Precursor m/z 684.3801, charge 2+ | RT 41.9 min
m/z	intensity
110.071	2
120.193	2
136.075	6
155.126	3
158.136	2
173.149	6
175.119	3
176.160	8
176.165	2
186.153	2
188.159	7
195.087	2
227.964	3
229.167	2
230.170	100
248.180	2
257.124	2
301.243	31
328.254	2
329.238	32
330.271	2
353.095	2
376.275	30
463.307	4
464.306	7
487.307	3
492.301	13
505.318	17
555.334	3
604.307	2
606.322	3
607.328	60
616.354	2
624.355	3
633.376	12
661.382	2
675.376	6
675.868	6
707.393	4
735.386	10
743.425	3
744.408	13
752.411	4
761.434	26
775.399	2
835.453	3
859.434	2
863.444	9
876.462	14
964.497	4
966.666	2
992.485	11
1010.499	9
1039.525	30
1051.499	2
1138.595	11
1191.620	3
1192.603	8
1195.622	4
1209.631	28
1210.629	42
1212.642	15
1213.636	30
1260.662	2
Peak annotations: 136.08 (imm Y) | 230.17 (cleaved tag) | 257.12 (int(QQ)) | 301.24 (a1) | 329.24 (b1) | 376.28 (y1) | 464.31 (a2) | 487.31 (y2-H2O) | 492.30 (b2) | 505.32 (y2) | 607.33 (b3) | 616.35 (y3-NH3) | 633.38 (y3) | 675.38 (prec-H2O^2+) | 675.87 (prec-NH3^2+) | 707.39 (a4) | 735.39 (b4) | 743.43 (y4-H2O) | 744.41 (y4-NH3) | 761.43 (y4) | 835.45 (a5) | 859.43 (y5-NH3) | 863.44 (b5) | 876.46 (y5) | 964.50 (a6) | 992.49 (b6) | 1039.53 (y6)
Sequences that fit:
1. [TMT6plex]-VYDQQEK[TMT6plex] - 0.75

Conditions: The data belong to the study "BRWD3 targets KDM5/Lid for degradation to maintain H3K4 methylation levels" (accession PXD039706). Sample: Drosophila melanogaster. Recorded for this sample: material: embryos; time: 18-24 h after egg laying; extract: anti-HA immunoprecipitation; mixed conditions: BRWD3-HA IP and Oregon-R control IP, 3 replicates each. The peptides result from digestion with trypsin. MS2 spectra: HCD, acquired on Orbitrap Fusion.